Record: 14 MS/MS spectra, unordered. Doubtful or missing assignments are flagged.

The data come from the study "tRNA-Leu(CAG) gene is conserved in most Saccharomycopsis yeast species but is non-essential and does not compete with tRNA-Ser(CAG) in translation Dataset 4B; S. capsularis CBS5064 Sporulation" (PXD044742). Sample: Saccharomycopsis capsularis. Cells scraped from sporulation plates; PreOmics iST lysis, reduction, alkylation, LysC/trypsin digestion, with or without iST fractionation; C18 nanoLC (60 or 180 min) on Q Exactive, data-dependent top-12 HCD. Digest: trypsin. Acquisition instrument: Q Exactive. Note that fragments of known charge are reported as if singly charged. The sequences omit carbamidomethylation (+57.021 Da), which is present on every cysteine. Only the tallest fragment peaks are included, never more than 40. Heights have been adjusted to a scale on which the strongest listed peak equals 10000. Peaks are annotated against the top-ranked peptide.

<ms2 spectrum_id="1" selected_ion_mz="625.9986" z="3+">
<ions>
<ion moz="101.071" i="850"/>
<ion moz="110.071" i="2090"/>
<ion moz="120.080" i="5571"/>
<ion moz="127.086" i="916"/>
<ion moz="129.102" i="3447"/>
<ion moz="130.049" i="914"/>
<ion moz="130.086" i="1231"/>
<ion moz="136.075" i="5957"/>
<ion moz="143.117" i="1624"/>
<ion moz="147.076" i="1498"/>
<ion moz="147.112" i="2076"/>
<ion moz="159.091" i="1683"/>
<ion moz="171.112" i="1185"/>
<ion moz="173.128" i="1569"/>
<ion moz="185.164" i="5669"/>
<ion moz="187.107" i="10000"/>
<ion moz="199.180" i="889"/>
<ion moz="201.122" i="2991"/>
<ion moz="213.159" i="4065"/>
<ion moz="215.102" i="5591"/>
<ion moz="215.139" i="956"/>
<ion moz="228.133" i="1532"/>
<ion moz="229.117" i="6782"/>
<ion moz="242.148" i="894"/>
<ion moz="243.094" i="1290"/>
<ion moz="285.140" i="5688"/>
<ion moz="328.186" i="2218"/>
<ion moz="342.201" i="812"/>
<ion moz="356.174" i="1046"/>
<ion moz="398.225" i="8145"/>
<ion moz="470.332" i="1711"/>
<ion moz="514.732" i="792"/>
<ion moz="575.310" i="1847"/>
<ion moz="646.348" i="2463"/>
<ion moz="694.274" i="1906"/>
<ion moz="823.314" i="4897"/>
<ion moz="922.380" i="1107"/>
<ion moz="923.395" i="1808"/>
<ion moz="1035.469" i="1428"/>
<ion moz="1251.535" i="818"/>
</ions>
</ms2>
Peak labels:
y1+ +K	147.112
y5+	575.310
y6+ +A	646.348
b3+ +LID	342.201
y1-H2O+	129.102
y1-NH3+	130.086
a2+	199.180
immonium Y	136.075
Sequences that fit:
- LIDDGVAVAVNYASNNIK - 0.60

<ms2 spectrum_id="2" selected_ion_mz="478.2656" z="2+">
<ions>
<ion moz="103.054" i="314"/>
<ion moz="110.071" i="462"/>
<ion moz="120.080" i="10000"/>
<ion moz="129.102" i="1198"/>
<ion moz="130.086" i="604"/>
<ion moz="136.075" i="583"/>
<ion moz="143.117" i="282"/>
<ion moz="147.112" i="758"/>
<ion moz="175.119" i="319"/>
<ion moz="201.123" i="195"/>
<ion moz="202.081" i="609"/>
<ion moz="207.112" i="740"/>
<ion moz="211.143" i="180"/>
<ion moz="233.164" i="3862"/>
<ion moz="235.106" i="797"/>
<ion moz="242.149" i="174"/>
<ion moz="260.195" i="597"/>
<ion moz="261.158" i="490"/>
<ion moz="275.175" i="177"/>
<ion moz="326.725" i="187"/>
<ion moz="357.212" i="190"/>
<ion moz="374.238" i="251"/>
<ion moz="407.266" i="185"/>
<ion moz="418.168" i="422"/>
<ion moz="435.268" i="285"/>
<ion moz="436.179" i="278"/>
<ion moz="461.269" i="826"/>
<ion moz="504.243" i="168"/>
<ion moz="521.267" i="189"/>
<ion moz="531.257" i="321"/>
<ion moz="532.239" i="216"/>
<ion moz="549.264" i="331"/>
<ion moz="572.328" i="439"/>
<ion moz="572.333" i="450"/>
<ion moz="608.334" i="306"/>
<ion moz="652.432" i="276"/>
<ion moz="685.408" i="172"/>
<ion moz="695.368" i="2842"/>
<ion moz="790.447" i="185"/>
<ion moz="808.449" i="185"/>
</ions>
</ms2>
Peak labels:
y1+ +K	147.112
y2+ +L	260.195
y3+ +N	374.238
y4+ +S	461.269
y5+ +F	608.334
y6+ +S	695.368
y7+ +L	808.449
b2+ +FL	261.158
y1-H2O+	129.102
y1-NH3+	130.086
y3-NH3+	357.212
y7-H2O+	790.447
a2+	233.164
internal LS	201.123
internal SN	202.081
internal SF-CO	207.112
internal SF	235.106
internal SFSN	436.179
immonium F	120.080
Sequences that fit:
- FLSFSNLK - 0.99

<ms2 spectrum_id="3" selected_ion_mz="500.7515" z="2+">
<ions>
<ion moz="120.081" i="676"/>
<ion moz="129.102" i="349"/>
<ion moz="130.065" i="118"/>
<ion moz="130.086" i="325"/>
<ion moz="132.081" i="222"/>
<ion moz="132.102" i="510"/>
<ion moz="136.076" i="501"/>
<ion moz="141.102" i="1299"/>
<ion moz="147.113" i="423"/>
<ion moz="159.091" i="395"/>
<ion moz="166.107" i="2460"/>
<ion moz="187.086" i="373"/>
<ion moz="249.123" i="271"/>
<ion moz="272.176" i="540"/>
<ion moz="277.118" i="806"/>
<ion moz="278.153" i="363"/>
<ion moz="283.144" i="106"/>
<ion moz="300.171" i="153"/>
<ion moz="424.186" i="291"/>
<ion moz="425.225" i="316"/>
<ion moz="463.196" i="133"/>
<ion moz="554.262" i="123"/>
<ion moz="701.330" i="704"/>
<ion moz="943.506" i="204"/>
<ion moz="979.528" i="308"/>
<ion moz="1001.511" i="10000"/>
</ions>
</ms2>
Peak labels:
y1+ +K	147.113
y2+ +M	278.153
y3+ +F	425.225
y4+ +E	554.262
y5+ +F	701.330
b2+ +LW	300.171
y1-H2O+	129.102
y1-NH3+	130.086
a2+	272.176
immonium F	120.081
immonium W	159.091
Sequences that fit:
- LWFEFMK - 0.99

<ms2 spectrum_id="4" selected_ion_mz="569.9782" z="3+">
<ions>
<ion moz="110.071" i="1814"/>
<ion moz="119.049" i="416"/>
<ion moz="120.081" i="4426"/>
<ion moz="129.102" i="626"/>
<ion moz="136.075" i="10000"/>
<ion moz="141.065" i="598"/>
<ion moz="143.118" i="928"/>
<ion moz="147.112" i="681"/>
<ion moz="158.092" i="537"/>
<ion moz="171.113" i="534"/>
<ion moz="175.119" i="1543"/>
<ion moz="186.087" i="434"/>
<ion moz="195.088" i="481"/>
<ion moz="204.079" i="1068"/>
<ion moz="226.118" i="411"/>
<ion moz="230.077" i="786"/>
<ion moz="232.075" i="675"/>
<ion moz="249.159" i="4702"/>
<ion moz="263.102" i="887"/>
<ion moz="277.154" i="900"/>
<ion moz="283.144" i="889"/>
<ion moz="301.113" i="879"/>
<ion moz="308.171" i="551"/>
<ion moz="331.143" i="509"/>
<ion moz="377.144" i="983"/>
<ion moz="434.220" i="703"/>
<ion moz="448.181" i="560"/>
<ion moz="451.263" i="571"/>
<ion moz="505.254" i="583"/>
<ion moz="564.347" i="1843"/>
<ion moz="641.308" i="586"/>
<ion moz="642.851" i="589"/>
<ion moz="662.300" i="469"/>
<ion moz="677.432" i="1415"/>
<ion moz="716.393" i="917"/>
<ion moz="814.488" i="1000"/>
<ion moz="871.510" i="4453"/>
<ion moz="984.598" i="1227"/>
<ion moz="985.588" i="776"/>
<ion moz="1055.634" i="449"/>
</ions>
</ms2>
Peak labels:
y1+ +R	175.119
y3+ +LY	451.263
y4+ +L	564.347
y5+ +I	677.432
y6+ +H	814.488
y7+ +G	871.510
y8+ +L	984.598
y9+ +A	1055.634
y11++ +DN	642.851
y12++ +F	716.393
b2+ +LY	277.154
y1-NH3+	158.092
a2+	249.159
internal LG-CO	143.118
internal LG	171.113
internal NA	186.087
internal GH	195.088
internal DN	230.077
internal FD	263.102
internal DNA	301.113
internal LGH	308.171
internal FDN	377.144
internal FDNA	448.181
immonium H	110.071
immonium F	120.081
immonium Y	136.075
Sequences that fit:
- LYFDNALGHILLYR - 0.99

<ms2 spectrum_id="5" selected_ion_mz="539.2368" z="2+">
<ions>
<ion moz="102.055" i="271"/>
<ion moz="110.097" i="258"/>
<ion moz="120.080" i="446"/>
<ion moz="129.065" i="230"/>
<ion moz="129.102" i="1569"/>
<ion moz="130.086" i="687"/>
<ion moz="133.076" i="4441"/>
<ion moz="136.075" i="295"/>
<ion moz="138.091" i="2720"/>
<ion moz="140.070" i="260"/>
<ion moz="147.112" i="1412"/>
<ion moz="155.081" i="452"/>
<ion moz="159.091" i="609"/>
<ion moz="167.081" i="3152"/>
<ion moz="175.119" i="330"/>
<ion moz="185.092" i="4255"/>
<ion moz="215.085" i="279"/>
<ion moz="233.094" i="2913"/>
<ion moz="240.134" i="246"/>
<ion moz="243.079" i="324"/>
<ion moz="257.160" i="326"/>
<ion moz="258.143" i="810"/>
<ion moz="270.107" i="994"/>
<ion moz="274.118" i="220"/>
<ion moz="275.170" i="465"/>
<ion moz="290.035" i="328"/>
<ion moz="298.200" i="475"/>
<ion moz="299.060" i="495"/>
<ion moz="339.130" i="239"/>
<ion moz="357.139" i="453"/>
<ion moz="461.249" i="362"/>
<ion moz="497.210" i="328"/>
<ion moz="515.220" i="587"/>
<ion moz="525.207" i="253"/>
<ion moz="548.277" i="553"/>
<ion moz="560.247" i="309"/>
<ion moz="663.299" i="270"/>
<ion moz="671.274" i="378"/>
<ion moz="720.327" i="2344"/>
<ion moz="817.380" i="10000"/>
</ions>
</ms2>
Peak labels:
y1+ +K	147.112
y2+ +Q	275.170
y3+ +W	461.249
y4+ +S	548.277
y6+ +GD	720.327
y7+ +P	817.380
y1-H2O+	129.102
y1-NH3+	130.086
y2-H2O+	257.160
y2-NH3+	258.143
b2-H2O+	243.079
a1+	102.055
a2+	233.094
internal PG	155.081
internal PGD	270.107
internal SW	274.118
internal PGDS	357.139
internal PGDSWQ	671.274
immonium W	159.091
Sequences that fit:
- EMPGDSWQK - 0.99

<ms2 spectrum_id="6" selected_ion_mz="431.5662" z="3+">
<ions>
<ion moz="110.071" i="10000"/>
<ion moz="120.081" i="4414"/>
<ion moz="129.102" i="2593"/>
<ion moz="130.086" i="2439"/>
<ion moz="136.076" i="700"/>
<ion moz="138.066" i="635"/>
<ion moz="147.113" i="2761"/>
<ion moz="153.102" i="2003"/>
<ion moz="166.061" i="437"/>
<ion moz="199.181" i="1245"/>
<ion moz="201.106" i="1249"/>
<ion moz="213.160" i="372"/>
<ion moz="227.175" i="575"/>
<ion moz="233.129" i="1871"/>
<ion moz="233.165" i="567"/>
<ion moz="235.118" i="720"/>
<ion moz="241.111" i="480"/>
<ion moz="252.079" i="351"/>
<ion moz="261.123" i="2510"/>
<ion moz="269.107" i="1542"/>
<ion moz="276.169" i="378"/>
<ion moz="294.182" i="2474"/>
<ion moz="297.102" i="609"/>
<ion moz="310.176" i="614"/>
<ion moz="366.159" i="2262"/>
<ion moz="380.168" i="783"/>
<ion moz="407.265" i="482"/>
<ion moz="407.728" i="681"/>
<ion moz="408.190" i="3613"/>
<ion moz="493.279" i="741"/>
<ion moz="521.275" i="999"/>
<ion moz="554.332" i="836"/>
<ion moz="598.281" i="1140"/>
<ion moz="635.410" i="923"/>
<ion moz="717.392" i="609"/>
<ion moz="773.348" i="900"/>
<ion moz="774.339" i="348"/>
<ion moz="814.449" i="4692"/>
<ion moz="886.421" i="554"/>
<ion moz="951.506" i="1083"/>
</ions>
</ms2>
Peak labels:
y1+ +K	147.113
y2+ +F	294.182
y3+ +I	407.265
y4+ +F	554.332
y5+ +Y	717.392
y6+ +P	814.449
y6++	407.728
y7+ +H	951.506
b7+	886.421
y1-H2O+	129.102
y1-NH3+	130.086
y2-H2O+	276.169
internal PY-CO	233.129
internal HP	235.118
internal MH-CO	241.111
internal PY	261.123
internal MH	269.107
internal PMH	366.159
internal PYF	408.190
internal PYFI	521.275
internal PMHPYF	773.348
immonium H	110.071
immonium F	120.081
immonium Y	136.076
Sequences that fit:
- LPMHPYFIFK - 0.99

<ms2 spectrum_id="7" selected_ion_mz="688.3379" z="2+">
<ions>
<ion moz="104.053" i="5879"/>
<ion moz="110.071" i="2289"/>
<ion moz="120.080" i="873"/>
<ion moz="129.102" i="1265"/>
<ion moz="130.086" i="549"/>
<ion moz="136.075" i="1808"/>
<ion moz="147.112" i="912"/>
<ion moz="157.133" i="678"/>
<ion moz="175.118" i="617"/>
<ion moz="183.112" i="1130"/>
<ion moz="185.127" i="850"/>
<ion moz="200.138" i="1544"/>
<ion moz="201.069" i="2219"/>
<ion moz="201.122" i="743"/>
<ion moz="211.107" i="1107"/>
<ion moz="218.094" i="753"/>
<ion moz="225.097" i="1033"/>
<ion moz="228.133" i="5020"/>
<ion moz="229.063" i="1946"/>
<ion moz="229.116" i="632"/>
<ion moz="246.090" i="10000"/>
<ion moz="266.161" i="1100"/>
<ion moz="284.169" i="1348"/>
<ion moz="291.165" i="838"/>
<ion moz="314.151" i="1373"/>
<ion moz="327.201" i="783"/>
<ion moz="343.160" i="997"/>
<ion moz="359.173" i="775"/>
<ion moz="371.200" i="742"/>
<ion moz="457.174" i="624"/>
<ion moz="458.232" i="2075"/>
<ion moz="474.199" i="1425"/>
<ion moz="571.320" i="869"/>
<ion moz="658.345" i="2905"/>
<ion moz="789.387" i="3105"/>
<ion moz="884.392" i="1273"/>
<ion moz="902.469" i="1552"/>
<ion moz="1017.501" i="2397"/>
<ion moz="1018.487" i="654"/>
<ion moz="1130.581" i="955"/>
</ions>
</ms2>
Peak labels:
y1+ +K	147.112
y2+ +H	284.169
y3+ +S	371.200
y4+ +S	458.232
y5+ +I	571.320
y6+ +S	658.345
y7+ +M	789.387
b2+ +LN	228.133
y1-H2O+	129.102
y1-NH3+	130.086
y2-H2O+	266.161
b2-NH3+	211.107
a2+	200.138
internal SI-H2O	183.112
internal SI	201.122
internal SH	225.097
internal ID	229.116
internal NID	343.160
internal NIDM	474.199
immonium M	104.053
immonium H	110.071
Sequences that fit:
- LNIDMMSISSHK - 0.99

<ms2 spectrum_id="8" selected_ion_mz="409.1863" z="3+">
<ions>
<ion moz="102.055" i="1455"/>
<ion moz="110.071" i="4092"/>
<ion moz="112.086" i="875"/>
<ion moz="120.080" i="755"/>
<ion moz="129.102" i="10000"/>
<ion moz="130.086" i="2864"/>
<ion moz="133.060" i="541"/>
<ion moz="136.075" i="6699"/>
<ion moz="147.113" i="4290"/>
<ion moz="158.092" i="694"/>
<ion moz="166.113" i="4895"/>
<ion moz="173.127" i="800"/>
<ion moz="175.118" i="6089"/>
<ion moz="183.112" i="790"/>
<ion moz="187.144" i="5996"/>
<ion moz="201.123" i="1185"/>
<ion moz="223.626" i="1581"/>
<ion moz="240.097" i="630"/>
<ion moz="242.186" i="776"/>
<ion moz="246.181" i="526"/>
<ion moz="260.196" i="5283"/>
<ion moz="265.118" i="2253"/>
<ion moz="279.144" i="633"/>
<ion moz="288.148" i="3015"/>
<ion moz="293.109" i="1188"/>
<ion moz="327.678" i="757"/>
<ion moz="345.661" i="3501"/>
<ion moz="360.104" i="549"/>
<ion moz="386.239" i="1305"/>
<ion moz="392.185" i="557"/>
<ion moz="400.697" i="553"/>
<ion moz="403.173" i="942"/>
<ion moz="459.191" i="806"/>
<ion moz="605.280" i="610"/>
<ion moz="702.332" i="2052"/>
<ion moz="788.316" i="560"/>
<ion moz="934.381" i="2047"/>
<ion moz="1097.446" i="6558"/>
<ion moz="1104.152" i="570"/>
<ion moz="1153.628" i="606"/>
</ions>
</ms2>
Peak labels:
y1+ +R	175.118
y2++ +R	166.113
y3++ +D	223.626
y4++ +E	288.148
y5++ +D	345.661
y6++ +D	403.173
y7+ +E	934.381
y8+ +Y	1097.446
y1-NH3+	158.092
y4-H2O++	279.144
y6-NH3+	788.316
internal EDD	360.104
immonium E	102.055
immonium R-NH3	112.086
immonium Y	136.075
Sequences that fit:
- KYEDDEDRR - 0.99

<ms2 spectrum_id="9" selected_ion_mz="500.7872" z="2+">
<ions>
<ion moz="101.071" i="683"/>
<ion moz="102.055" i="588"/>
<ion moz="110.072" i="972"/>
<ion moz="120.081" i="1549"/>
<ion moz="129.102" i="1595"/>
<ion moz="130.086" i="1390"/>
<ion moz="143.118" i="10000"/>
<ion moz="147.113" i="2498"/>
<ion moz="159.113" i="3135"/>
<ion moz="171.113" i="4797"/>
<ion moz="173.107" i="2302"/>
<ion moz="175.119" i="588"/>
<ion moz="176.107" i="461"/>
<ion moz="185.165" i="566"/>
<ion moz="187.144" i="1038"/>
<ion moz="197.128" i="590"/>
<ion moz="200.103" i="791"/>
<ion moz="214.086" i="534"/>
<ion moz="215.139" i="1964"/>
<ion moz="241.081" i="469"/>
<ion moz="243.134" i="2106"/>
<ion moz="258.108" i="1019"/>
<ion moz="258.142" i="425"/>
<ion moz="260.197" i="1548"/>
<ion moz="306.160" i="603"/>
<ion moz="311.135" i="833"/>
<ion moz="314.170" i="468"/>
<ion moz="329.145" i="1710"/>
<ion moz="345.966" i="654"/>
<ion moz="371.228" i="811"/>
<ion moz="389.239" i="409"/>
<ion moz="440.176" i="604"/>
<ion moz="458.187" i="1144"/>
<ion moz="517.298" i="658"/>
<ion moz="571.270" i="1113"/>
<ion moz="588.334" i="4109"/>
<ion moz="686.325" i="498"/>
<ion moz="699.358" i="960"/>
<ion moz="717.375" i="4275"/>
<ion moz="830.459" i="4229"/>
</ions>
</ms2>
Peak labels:
y1+ +K	147.113
y2+ +I	260.197
y3+ +E	389.239
y4+ +Q	517.298
y5+ +A	588.334
y6+ +E	717.375
y7+ +I	830.459
b2+ +AV	171.113
y1-H2O+	129.102
y1-NH3+	130.086
y3-H2O+	371.228
a2+	143.118
internal AQ	200.103
internal IE-CO	215.139
internal IE	243.134
internal QE	258.108
internal EAQ-H2O	311.135
internal IEA	314.170
internal EAQ	329.145
internal EAQE	458.187
immonium Q	101.071
immonium E	102.055
Sequences that fit:
- AVIEAQEIK - 0.99

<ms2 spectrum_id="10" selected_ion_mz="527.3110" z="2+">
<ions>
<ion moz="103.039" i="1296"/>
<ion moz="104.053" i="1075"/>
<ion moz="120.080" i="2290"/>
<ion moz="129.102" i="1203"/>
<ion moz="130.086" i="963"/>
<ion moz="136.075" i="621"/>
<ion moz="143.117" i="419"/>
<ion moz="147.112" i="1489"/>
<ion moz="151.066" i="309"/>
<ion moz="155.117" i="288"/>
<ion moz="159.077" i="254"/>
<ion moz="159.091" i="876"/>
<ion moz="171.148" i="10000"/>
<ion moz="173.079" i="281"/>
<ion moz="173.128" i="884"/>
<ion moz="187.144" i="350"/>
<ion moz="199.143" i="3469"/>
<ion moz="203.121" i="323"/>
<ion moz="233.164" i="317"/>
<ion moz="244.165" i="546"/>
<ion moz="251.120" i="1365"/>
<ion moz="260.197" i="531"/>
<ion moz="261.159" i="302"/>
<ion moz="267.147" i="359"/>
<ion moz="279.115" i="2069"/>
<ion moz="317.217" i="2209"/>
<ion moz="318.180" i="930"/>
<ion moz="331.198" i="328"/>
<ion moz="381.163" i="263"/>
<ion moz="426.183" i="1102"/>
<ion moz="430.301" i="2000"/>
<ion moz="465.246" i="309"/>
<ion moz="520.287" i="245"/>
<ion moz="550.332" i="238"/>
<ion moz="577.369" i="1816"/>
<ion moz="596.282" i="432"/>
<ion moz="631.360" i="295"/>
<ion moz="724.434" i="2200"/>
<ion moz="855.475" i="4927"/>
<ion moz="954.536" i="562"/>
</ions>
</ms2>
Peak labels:
y1+ +K	147.112
y2+ +L	260.197
y3+ +G	317.217
y4+ +L	430.301
y5+ +F	577.369
y6+ +F	724.434
y7+ +M	855.475
y8+ +V	954.536
b2+ +VV	199.143
y1-H2O+	129.102
y1-NH3+	130.086
a2+	171.148
internal FL-CO	233.164
internal MF-CO	251.120
internal FL	261.159
internal MF	279.115
internal FLG	318.180
internal MFF	426.183
internal FFLG	465.246
immonium M	104.053
immonium F	120.080
Sequences that fit:
- VVMFFLGLK - 0.99

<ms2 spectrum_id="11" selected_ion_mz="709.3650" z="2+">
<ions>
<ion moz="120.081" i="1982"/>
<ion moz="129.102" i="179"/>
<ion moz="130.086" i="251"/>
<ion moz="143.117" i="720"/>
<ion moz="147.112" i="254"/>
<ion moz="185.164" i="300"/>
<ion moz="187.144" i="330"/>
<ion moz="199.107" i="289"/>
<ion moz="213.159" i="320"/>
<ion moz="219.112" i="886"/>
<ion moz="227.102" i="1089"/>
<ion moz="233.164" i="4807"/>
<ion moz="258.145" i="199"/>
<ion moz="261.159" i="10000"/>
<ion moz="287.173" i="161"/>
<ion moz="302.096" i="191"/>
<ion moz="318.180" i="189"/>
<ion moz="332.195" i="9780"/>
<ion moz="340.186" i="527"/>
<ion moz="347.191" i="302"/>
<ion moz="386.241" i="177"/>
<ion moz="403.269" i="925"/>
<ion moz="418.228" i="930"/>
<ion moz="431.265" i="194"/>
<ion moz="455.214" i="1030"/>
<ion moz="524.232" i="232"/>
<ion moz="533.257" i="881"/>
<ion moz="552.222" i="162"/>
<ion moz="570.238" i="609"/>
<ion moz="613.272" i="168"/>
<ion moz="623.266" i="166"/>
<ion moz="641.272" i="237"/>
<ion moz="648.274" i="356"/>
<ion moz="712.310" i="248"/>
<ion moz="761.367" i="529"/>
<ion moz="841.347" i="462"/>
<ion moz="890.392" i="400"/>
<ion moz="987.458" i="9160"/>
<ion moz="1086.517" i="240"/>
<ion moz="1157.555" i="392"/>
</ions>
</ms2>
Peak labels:
y1+ +K	147.112
y3+ +AE	347.191
y4+ +A	418.228
y5+ +D	533.257
y6+ +D	648.274
y7+ +L	761.367
y8+ +E	890.392
y9+ +P	987.458
y10+ +V	1086.517
y11+ +A	1157.555
b2+ +IF	261.159
b3+ +A	332.195
b4+ +V	431.265
y1-H2O+	129.102
y1-NH3+	130.086
y2-H2O+	258.145
a2+	233.164
a4+	403.269
internal PE-CO	199.107
internal FA	219.112
internal PE	227.102
internal DDA	302.096
internal FAV	318.180
internal PEL	340.186
internal PELD	455.214
internal PELDD	570.238
internal PELDDA	641.272
immonium F	120.081
Sequences that fit:
- IFAVPELDDAAEK - 0.99

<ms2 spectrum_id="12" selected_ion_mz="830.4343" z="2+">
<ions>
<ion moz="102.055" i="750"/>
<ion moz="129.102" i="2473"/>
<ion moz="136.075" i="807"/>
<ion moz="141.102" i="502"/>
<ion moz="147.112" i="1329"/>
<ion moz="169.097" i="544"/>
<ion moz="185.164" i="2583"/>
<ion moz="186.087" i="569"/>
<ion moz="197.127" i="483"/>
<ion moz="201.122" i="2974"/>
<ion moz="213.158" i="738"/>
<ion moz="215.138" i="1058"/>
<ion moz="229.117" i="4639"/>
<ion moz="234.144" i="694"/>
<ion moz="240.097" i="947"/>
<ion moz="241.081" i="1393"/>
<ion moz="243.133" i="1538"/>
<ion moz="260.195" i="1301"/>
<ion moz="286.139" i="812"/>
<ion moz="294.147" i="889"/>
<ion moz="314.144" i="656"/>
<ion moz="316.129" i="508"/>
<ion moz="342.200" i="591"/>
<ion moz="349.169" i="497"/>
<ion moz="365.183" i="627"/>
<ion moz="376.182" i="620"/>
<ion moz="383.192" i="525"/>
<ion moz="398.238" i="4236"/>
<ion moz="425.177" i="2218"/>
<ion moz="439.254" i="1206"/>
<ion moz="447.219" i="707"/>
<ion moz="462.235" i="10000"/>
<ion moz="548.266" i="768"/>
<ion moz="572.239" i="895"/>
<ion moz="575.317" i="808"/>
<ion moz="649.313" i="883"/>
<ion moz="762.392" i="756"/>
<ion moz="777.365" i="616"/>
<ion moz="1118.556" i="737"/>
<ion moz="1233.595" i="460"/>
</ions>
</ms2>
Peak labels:
y1+ +K	147.112
y2+ +M[Oxidation]	294.147
y3+ +A	365.183
y4+ +P	462.235
y5+ +I	575.317
b2+ +VE	229.117
b3+ +L	342.200
y1-H2O+	129.102
y4-CH4SO+	398.238
a2+	201.122
internal PAM[Oxidation]	316.129
immonium E	102.055
Sequences that fit:
- VELSGGNESIVIPAM[Oxidation]K - 0.90

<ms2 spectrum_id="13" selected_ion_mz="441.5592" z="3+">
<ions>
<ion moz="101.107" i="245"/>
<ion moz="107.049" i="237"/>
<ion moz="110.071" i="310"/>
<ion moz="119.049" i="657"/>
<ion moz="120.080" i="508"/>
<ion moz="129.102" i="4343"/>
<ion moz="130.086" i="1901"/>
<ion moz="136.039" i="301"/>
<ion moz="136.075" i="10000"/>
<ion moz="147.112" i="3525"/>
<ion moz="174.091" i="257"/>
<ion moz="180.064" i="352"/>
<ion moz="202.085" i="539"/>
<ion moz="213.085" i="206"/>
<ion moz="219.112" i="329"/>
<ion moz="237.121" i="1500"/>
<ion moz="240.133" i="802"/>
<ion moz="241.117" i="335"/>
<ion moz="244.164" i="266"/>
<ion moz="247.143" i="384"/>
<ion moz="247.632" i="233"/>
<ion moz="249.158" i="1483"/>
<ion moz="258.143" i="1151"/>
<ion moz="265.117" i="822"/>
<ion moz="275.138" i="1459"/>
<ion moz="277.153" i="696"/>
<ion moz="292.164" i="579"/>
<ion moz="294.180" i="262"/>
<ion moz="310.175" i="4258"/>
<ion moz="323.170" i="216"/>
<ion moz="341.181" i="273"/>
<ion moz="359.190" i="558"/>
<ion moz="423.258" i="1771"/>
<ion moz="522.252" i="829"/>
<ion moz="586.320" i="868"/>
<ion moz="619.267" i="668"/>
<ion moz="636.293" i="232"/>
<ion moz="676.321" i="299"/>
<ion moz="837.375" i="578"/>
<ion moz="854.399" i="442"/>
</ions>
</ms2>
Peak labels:
y1+ +K	147.112
y2+ +Y	310.175
y3+ +I	423.258
y4+ +Y	586.320
b2+ +KE	258.143
b3+ +T	359.190
b4+ +Y	522.252
b5+ +N	636.293
y1-H2O+	129.102
y1-NH3+	130.086
y2-H2O+	292.164
b2-H2O+	240.133
b2-NH3+	241.117
b3-H2O+	341.181
b5-NH3+	619.267
a1+	101.107
internal TY-CO	237.121
internal YI-CO	249.158
internal TY	265.117
internal YI	277.153
immonium Y	136.075
Sequences that fit:
- KETYNTYIYK - 0.99

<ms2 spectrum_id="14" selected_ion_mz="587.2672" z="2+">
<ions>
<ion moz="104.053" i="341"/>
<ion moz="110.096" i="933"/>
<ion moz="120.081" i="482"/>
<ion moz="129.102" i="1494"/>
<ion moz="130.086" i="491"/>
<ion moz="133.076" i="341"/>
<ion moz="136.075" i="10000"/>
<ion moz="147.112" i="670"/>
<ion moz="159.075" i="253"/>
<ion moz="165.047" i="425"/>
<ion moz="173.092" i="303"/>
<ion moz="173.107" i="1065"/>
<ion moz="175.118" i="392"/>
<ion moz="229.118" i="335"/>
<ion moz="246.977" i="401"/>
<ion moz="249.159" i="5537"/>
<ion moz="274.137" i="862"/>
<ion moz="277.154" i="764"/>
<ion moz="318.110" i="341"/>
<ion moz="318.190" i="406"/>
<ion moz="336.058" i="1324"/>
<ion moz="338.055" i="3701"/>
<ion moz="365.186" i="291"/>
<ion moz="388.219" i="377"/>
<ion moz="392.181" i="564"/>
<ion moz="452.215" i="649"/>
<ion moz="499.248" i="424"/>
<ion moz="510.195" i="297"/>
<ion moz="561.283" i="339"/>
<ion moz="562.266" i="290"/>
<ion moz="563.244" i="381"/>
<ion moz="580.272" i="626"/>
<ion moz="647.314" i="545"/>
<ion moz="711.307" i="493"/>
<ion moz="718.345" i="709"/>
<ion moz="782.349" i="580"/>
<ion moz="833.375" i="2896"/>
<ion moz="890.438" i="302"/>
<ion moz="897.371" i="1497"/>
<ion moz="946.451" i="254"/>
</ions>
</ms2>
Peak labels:
y1+ +K	147.112
y3+ +M[Oxidation]A	365.186
y4+ +S	452.215
y5+ +Q	580.272
y6+ +M	711.307
y7+ +A	782.349
y8+ +D	897.371
b2+ +YL	277.154
b3+ +D	392.181
y1-H2O+	129.102
y1-NH3+	130.086
y4-CH4SO+	388.219
y5-H2O+	562.266
y5-NH3+	563.244
y6-CH4SO+	647.314
y8-CH4SO+	833.375
a2+	249.159
internal LD	229.118
internal DAM	318.110
immonium M	104.053
immonium Y	136.075
Sequences that fit:
- YLDAMQSM[Oxidation]AK - 0.99